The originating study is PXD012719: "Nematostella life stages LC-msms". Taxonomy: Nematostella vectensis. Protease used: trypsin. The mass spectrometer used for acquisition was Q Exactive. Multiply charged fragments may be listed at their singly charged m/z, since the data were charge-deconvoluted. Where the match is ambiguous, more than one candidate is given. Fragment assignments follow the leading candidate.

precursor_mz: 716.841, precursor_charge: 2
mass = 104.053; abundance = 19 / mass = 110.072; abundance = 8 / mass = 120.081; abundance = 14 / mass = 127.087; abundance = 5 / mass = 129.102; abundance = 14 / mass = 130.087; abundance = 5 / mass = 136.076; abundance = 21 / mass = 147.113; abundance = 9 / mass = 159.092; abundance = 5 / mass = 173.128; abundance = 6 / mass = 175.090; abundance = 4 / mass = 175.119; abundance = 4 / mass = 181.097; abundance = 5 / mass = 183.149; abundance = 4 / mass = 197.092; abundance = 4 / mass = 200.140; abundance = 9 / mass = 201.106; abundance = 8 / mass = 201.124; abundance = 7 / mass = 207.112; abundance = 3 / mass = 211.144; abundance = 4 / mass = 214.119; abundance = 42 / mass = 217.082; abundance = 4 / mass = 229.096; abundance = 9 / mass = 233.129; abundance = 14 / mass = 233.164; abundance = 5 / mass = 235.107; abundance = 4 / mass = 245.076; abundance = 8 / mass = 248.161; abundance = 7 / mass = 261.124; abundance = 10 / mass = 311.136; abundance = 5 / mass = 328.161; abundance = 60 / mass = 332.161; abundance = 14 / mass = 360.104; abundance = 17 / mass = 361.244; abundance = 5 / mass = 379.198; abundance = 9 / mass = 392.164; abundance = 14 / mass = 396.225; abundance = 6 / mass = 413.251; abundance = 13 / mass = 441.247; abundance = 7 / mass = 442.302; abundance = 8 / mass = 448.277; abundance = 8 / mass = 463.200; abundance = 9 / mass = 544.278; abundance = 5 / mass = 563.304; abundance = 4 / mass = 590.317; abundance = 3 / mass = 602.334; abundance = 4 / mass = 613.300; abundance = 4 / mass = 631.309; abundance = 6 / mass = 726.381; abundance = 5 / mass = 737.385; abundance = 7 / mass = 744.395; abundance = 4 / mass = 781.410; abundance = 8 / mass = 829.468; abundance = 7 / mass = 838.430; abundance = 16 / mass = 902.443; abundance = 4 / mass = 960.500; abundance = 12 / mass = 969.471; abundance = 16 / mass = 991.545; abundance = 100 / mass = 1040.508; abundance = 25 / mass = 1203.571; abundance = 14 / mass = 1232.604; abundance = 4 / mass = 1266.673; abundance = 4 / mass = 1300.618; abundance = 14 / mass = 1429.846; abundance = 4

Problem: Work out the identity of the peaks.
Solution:
* 147.113 = y1
* 442.302 = y4
* 602.334 = y5
* 829.468 = y7
* 960.500 = y8
* 245.076 = b2
* 360.104 = b3
* 129.102 = y1-H2O
* 130.087 = y1-NH3
* 1300.618 = y11-NH3
* 217.082 = a2
* 104.053 = Imm-M

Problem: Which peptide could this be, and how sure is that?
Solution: DEDIMNLC[Carbamidomethyl]PVVK, probability 99%

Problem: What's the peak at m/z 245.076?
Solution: The peak at m/z 245.076 comes from b2, that is, the first 2 residues (DE), charge 1+.

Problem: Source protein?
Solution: Clu domain-containing protein (NEMVEDRAFT_v1g60050, A7RFD0), residues 878 to 889.

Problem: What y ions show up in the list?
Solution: y1, y4, y5, y7 and y8.

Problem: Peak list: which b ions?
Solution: b2 and b3.